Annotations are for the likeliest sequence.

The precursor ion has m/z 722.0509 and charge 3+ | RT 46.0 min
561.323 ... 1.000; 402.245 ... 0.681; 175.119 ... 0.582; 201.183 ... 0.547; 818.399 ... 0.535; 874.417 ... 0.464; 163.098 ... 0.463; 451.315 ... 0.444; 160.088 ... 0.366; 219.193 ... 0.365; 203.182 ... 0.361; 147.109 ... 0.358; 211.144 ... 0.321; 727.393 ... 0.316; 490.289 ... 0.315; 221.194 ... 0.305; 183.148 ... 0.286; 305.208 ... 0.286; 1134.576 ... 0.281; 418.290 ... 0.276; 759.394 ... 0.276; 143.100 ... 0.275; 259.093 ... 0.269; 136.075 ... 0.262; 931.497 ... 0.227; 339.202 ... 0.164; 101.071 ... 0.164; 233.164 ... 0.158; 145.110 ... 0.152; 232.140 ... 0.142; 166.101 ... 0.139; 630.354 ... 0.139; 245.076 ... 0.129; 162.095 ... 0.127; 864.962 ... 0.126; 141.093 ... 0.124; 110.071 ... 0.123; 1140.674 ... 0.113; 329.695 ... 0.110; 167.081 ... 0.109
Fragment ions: {"y1+ +R": 175.119, "y2+ +G": 232.140, "y4+ +AV": 402.245, "y6+ +ID": 630.354, "y7+ +E": 759.394, "y8+ +D": 874.417, "y10+ +FI": 1134.576, "b2+ +[iTRAQ8plex]-AN": 490.289, "b3+ +A": 561.323, "b5+ +PC[Carbamidomethyl]": 818.399, "b6+ +I": 931.497}
ID: [iTRAQ8plex]-ANAPC[Carbamidomethyl]IVFIDEIDAVGR, probability 0.99
PTMs: an iTRAQ 8-plex tag on the N-terminus and carbamidomethylation on C5
Chemical formula: C88[13C]7H154N25[15N]O29S
Monoisotopic mass: 2163.1301 Da
Taxon: Microcystis aeruginosa
Measured neutral mass: 2163.131 Da
Order not fixed by the main ion series: A1-N2, P4-C5, F8-I9, I12-D13, A14-V15

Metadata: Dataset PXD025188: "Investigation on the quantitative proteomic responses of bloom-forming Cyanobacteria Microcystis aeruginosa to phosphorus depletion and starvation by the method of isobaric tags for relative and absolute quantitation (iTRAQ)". Taxon: Microcystis aeruginosa. Sample conditions: strain: FACHB-905; material: cells; medium: BG-11 with varied phosphorus; time: 7 days; mixed conditions: phosphorus 5.4 mg/L (2 replicates), 0.054 mg/L (3 replicates), 0 mg/L (3 replicates); fraction: SCX fraction 7. Digest: trypsin. MS instrument: Q Exactive HF | fragmentation: HCD.